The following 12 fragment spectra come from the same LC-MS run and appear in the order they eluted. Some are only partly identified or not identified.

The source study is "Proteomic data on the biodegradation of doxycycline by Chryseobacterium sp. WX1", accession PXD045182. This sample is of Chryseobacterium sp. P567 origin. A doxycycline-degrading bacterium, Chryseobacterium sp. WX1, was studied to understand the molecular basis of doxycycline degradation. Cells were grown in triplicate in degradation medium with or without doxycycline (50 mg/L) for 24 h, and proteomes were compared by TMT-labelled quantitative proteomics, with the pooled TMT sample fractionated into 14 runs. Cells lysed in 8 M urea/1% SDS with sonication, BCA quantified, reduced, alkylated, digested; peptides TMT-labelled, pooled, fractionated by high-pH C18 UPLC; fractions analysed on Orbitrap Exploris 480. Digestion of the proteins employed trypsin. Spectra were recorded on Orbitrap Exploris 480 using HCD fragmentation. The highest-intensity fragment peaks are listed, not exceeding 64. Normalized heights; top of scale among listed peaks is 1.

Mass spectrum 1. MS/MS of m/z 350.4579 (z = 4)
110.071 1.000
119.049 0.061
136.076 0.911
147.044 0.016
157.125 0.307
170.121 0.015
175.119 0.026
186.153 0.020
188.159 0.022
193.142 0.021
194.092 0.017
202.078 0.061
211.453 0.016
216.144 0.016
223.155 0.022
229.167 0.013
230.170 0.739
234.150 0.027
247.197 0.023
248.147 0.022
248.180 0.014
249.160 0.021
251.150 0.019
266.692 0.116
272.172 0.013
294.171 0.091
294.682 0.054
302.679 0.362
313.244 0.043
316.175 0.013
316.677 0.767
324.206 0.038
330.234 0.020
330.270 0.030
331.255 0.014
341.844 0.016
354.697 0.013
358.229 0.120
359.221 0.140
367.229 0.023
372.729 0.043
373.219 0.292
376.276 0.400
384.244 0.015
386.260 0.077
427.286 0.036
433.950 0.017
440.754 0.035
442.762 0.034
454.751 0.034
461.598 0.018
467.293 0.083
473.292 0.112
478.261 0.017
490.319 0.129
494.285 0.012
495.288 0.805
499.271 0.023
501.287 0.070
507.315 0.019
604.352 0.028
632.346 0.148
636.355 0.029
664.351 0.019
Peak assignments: y1 376.276; y2 490.319; b1 358.229; b2 495.288; b2++ 248.147; b3 632.346; b3++ 316.677; b3+++ 211.453; b4++ 373.219; b5++ 454.751; y2-NH3 473.292; y3-NH3 636.355; b2-NH3 478.261; a1 330.234; a2 467.293; a3 604.352; HI-CO internal 223.155; HI internal 251.150; H immonium 110.071; Y immonium 136.076; cleaved tag 230.170
Top hit: (+229.16)-QHHIYNK(+229.16) as its M+1 isotope
Assignment confidence: firm
Not ruled out: none close
Modified residues: a TMT 6/10/11-plex tag on the N-terminus and a TMT 6/10/11-plex tag on K7
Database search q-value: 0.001
Precursor neutral mass: 1397.802 Da (M+1 peak)

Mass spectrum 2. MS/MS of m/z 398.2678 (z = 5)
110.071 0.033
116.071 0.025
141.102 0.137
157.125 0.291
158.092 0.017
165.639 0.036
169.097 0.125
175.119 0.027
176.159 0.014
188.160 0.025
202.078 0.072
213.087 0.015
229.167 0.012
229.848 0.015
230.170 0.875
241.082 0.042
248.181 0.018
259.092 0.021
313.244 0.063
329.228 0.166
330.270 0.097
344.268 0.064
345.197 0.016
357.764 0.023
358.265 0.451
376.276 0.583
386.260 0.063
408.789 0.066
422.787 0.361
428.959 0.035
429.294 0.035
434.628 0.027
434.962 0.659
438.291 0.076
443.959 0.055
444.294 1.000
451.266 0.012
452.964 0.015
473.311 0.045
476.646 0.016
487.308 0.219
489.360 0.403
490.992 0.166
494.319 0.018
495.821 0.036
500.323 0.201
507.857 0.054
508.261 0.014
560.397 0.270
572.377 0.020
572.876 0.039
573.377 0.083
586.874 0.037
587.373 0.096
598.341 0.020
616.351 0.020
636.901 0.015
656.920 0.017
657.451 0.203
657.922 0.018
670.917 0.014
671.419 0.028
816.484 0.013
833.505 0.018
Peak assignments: y1 376.276; y2 489.360; y3 560.397; y4 657.451; y4++ 329.228; y5++ 507.857; y6++ 572.377; y7++ 636.901; b2++ 358.265; b3++ 422.787; b4++ 487.308; b5+++ 444.294; b6+++ 476.646; b7+++ 500.323; a1 330.270; PA-CO internal 141.102; PA internal 169.097; EE-H2O internal 241.082; EE internal 259.092; K(+229.16)EE-H2O internal 598.341; K(+229.16)EE internal 616.351; cleaved tag 230.170
Top hit: K(+229.16)K(+229.16)EEK(+229.16)PALK(+229.16)
Assignment confidence: tentative
Not ruled out: (+229.16)-KK(+229.16)EEK(+229.16)PALK(+229.16), tentative
Precursor neutral mass: 1986.303 Da

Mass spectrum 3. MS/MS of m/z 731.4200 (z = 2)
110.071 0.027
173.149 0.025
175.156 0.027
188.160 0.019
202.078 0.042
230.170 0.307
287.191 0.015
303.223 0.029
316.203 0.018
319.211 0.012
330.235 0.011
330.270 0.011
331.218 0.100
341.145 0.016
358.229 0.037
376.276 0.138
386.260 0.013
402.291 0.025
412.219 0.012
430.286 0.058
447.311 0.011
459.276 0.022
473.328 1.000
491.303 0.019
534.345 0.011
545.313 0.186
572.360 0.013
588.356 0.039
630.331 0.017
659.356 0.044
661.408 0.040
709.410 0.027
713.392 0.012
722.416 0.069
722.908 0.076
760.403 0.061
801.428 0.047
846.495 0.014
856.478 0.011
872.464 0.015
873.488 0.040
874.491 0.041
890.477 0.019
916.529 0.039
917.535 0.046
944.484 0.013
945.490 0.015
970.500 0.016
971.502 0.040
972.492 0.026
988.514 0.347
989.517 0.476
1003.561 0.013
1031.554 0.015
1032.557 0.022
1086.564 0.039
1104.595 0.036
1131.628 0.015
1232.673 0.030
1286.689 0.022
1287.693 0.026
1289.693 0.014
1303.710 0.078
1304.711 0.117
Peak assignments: y1 376.276; y2 473.328; y3 588.356; y6 916.529; y7 1031.554; b1 331.218; b2 430.286; b3 545.313; b4 659.356; b5 760.403; b6 873.488; b7 988.514; b7-H2O 970.500; a1 303.223; a2 402.291; cleaved tag 230.170; b6 iso1 874.491; y6 iso1 917.535; b7-H2O iso1 971.502; b7 iso1 989.517; y7 iso1 1032.557
Top hit: (+229.16)-TVDNTIDPK(+229.16) as its M+1 isotope
Assignment confidence: firm
Not ruled out: none close
Modified residues: a TMT 6/10/11-plex tag on the N-terminus and a TMT 6/10/11-plex tag on K9
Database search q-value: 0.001
Precursor neutral mass: 1460.825 Da (M+1 peak)

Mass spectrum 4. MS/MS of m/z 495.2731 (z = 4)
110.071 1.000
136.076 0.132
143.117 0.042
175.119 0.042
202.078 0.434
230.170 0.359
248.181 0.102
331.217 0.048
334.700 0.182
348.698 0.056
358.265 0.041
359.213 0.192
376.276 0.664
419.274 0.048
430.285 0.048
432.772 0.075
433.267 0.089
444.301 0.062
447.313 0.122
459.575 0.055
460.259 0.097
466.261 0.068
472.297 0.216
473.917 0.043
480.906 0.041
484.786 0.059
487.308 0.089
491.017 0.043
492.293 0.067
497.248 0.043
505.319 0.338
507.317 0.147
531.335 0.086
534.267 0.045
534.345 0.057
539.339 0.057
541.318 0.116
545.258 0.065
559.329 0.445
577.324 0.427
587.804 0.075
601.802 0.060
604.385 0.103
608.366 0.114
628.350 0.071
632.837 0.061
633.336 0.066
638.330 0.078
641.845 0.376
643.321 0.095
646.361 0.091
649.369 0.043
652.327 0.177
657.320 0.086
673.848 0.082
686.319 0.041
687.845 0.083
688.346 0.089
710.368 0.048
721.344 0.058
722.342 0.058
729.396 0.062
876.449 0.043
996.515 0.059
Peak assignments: -
Top hit: no confident match
Precursor neutral mass: 1977.063 Da

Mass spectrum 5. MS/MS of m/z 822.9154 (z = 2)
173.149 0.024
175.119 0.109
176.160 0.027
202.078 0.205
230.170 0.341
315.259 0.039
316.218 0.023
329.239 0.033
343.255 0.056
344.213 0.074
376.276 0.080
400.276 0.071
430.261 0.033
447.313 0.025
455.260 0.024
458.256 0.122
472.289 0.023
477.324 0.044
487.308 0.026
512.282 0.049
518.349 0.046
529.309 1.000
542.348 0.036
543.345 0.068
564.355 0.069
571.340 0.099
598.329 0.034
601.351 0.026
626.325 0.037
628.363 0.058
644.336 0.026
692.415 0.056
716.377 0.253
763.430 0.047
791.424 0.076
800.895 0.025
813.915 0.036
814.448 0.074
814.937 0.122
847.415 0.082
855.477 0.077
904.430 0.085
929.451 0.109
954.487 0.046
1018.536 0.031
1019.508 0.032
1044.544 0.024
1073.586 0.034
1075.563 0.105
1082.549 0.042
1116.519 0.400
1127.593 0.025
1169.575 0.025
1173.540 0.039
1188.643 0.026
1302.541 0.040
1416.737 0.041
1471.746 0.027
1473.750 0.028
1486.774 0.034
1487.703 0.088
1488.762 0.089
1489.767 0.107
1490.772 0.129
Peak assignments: y1 175.119; y4 472.289; y5 529.309; y6 644.336; y9 929.451; b1 343.255; b2 400.276; b3 487.308; b4 601.351; b5 716.377; b6 847.415; b9 1116.519; b10 1173.540; y4-NH3 455.260; y5-NH3 512.282; y6-H2O 626.325; a1 315.259; p-H2O++ 813.915; cleaved tag 230.170
Top hit: (+229.16)-LGSNDMGPN(+0.98)GPTVR
Assignment confidence: firm
Not ruled out: none close
Modified residues: a TMT 6/10/11-plex tag on the N-terminus and deamidation on N9
Mass error: +1.4 ppm
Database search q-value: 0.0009
Precursor neutral mass: 1643.816 Da

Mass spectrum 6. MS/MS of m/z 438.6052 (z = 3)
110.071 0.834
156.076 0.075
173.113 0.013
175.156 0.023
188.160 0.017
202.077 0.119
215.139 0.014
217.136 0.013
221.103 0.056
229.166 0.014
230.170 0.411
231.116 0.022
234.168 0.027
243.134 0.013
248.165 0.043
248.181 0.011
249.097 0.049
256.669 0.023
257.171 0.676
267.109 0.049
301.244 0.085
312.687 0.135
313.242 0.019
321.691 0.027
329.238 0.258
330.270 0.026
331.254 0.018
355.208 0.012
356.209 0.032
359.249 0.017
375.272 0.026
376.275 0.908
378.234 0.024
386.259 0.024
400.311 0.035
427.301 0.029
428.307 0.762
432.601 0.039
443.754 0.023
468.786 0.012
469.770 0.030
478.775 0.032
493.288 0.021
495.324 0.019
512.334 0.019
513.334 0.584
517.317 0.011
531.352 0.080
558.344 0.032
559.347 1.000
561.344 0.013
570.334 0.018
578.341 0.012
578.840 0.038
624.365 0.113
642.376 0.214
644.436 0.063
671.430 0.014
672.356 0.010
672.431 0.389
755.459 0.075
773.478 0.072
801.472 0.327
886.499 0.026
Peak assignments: y1 376.275; y2 513.334; y2++ 257.171; y3 642.376; y3++ 321.691; y4 755.459; y4++ 378.234; y5 886.499; y5++ 443.754; y6++ 493.288; b1 329.238; b2 428.307; b3 559.347; b4 672.431; b5 801.472; b6++ 469.770; y1-NH3 359.249; y2-H2O 495.324; y3-H2O 624.365; y3-H2O++ 312.687; a1 301.244; a2 400.311; a3 531.352; a4 644.436; a5 773.478; p-H2O+++ 432.601; LE-CO internal 215.139; VM internal 231.116; LE internal 243.134; EH-H2O internal 249.097; EH internal 267.109; H immonium 110.071; cleaved tag 230.170
Top hit: (+229.16)-VVMLEHK(+229.16)
Assignment confidence: firm
Not ruled out: none close
Modified residues: a TMT 6/10/11-plex tag on the N-terminus and a TMT 6/10/11-plex tag on K7
Mass error: -0.4 ppm
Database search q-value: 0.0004
Precursor neutral mass: 1312.794 Da
Cleavage: one end was not made by the enzyme

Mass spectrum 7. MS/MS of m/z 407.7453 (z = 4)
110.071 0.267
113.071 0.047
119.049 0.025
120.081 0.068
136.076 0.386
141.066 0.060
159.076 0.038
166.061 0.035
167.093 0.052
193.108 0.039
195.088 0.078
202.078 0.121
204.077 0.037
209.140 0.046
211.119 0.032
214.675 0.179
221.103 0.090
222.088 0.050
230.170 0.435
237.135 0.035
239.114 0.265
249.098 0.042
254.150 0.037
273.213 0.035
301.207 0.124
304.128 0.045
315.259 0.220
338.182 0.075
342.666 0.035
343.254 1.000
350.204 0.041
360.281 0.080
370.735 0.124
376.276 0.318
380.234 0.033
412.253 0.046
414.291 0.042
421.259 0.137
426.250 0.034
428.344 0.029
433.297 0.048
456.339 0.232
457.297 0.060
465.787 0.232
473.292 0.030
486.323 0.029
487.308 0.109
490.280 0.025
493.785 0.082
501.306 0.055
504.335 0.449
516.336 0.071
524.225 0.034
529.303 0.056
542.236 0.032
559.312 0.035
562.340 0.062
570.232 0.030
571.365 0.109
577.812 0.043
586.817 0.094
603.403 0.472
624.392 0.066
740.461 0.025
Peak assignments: y1 376.276; y2 504.335; y3 603.403; y4 740.461; y4++ 370.735; y5++ 412.253; y6++ 493.785; y7++ 529.303; y8++ 586.817; b1 343.254; b2 456.339; b3 571.365; y2-H2O 486.323; y2-NH3 487.308; y8-H2O++ 577.812; b4-H2O 624.392; a1 315.259; a2 428.344; T(-18.01)H-CO internal 193.108; HV-CO internal 209.140; T(-18.01)H internal 221.103; HV internal 237.135; H immonium 110.071; Y immonium 136.076; cleaved tag 230.170
Top hit: (+229.16)-LIDAYT(-18.01)HVQK(+229.16)
Assignment confidence: good
Not ruled out: none close
Modified residues: a TMT 6/10/11-plex tag on the N-terminus, dehydration on T6 and a TMT 6/10/11-plex tag on K10
Mass error: +1.3 ppm
Precursor neutral mass: 1626.952 Da

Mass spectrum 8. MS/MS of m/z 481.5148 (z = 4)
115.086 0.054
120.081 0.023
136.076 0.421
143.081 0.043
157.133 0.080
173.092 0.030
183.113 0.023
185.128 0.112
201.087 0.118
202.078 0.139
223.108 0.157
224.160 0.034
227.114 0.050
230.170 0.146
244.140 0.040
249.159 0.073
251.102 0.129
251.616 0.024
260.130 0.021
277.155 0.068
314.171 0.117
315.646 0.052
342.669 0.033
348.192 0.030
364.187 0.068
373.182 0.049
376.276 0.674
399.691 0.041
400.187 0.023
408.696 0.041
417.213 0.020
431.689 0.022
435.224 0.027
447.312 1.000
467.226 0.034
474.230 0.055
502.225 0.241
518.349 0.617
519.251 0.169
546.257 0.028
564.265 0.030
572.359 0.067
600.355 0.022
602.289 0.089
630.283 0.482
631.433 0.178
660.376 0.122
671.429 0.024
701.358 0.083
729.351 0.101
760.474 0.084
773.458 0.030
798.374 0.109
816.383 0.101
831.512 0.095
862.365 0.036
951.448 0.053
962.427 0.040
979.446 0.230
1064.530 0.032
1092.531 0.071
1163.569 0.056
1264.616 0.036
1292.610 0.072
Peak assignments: y1 376.276; y2 447.312; y2++ 224.160; y3 518.349; y4 631.433; y5 760.474; y6 831.512; b2 244.140; b3 373.182; b4 502.225; b4++ 251.616; b5 630.283; b5++ 315.646; b6 729.351; b7 816.383; b7++ 408.696; b8 979.446; b9 1092.531; b10 1163.569; b11 1292.610; b2-NH3 227.114; b7-H2O 798.374; b7-H2O++ 399.691; b7-NH3++ 400.187; b8-NH3 962.427; a4 474.230; a5 602.289; a6 701.358; a8 951.448; a9 1064.530; a11 1264.616; AA-CO internal 115.086; AA internal 143.081; LA-CO internal 157.133; AE-CO internal 173.092; LA internal 185.128; AE internal 201.087; SY-CO internal 223.108; YL-CO internal 249.159; SY internal 251.102; YL internal 277.155; LAE internal 314.171; YLA internal 348.192; SYL internal 364.187; SYLA internal 435.224; Y immonium 136.076; cleaved tag 230.170
Top hit: SREEQVSYLAELAAK(+229.16)
Assignment confidence: firm
Not ruled out: none close
Modified residues: a TMT 6/10/11-plex tag on K15
Mass error: -0.6 ppm
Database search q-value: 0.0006
Precursor neutral mass: 1922.030 Da

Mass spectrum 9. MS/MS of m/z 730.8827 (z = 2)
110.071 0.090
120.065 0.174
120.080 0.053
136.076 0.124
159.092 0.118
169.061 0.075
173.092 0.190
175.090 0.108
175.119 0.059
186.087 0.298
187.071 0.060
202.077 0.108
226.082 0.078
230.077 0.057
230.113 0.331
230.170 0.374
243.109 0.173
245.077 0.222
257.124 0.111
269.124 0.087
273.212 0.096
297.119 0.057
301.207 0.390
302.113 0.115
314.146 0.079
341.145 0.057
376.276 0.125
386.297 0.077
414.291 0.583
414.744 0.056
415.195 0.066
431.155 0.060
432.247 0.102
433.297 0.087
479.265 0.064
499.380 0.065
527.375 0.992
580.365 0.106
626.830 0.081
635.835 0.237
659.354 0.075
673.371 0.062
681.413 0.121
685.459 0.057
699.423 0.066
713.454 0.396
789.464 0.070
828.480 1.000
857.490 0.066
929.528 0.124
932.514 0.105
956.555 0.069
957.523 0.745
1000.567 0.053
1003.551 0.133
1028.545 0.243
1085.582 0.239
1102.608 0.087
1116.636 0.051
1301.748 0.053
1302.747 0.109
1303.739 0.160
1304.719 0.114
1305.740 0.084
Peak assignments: y1 120.065; b1 301.207; b2 414.291; b3 527.375; b4 713.454; b5 828.480; b6 957.523; b8 1085.582; y2-H2O 173.092; y3-H2O 230.113; y5-H2O 415.195; a1 273.212; a2 386.297; a3 499.380; a4 685.459; a6 929.528; GQ internal 186.087; GQG internal 243.109; DE internal 245.077; AGQ internal 257.124; WD internal 302.113; AGQG internal 314.146; WDE internal 431.155; W immonium 159.092; cleaved tag 230.170
Top hit: (+229.16)-AIIWDEAGQGAT
Assignment confidence: firm
Not ruled out: none close
Modified residues: a TMT 6/10/11-plex tag on the N-terminus
Mass error: -0.1 ppm
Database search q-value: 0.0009
Precursor neutral mass: 1459.751 Da
Cleavage: one end was not made by the enzyme

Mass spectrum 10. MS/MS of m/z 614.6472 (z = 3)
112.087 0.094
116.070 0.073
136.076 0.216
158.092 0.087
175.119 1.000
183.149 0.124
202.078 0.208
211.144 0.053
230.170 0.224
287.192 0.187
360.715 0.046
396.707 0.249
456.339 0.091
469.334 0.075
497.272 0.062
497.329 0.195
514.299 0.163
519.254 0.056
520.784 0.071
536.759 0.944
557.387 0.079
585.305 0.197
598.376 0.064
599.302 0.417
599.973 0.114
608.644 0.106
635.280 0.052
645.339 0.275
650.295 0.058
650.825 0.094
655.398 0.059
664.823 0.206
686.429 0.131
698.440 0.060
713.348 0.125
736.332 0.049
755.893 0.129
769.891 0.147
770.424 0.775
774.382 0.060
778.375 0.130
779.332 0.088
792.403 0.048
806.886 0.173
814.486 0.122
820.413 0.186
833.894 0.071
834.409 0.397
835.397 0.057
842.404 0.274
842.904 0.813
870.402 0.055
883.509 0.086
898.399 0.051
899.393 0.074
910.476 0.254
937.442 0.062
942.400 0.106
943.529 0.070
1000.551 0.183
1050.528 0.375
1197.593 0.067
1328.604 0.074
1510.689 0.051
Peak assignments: y1 175.119; y4 514.299; y5 645.339; y6 774.382; y7 937.442; y8 1050.528; y13++ 778.375; y13+++ 519.254; b1 287.192; b3 497.329; b4 598.376; b5 655.398; b6 792.403; b9 1197.593; y1-NH3 158.092; y4-NH3 497.272; a3 469.334; p-H2O+++ 608.644; R-NH3 immonium 112.087; Y immonium 136.076; cleaved tag 230.170
Top hit: (+229.16)-GPITGDLYEMPLER with a sodium ion in place of a proton (+21.982 Da) (unlocalised)
Assignment confidence: good
Not ruled out: none close
Precursor neutral mass: 1840.920 Da

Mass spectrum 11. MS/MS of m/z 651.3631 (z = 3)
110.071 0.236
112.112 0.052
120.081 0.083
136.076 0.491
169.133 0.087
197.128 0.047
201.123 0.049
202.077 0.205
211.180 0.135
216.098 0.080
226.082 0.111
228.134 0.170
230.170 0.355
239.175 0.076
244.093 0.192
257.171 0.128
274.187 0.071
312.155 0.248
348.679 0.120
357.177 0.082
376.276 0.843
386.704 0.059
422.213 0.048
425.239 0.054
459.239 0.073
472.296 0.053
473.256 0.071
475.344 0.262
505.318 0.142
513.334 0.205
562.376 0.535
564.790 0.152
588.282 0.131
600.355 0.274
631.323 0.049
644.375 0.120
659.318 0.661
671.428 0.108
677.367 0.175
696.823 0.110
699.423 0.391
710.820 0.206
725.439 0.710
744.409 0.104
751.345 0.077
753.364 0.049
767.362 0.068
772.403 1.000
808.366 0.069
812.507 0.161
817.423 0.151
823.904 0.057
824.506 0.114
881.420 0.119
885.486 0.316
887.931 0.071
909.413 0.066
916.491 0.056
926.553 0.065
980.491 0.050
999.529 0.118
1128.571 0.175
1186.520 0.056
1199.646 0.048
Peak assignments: y1 376.276; y2 475.344; y3 562.376; y4 725.439; y5 824.506; b2 459.239; b3 588.282; b4 659.318; b5 772.403; b6 885.486; b7 999.529; b8 1128.571; a4 631.323; a5 744.409; NE-CO internal 216.098; NE-H2O internal 226.082; IN internal 228.134; NE internal 244.093; INE internal 357.177; Y immonium 136.076; cleaved tag 230.170
Top hit: (+229.16)-NDEAIINEVYSVK(+229.16)
Assignment confidence: firm
Not ruled out: none close
Modified residues: a TMT 6/10/11-plex tag on the N-terminus and a TMT 6/10/11-plex tag on K13
Mass error: +0.3 ppm
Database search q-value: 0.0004
Precursor neutral mass: 1951.067 Da
Cleavage: one end was not made by the enzyme

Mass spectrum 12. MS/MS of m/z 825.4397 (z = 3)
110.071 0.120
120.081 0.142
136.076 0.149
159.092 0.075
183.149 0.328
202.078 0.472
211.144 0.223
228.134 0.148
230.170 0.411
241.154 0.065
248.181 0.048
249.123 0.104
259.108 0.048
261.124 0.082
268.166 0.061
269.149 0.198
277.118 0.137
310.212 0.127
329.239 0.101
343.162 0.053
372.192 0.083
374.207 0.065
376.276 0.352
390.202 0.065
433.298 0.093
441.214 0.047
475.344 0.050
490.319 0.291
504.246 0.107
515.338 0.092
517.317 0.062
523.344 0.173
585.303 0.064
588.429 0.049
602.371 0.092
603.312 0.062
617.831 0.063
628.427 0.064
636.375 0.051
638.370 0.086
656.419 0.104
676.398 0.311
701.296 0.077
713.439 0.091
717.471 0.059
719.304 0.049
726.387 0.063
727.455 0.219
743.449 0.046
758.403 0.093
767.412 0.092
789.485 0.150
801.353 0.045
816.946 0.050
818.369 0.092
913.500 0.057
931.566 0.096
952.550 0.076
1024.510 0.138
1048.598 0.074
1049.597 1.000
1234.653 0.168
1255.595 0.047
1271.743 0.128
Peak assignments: y1 376.276; y2 523.344; y3 638.370; y4 767.412; y7 1024.510; y9 1234.653; y9++ 617.831; b7 719.304; b8 818.369; y7-NH3++ 504.246; b7-H2O 701.296; F immonium 120.081; cleaved tag 230.170
Top hit: EM(+15.99)LGSNAVPIVLPIGAEEDFK(+229.16)
Assignment confidence: good
Not ruled out: none close
Modified residues: oxidation on M2 and a TMT 6/10/11-plex tag on K21
Mass error: -0.2 ppm
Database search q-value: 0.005
Precursor neutral mass: 2473.297 Da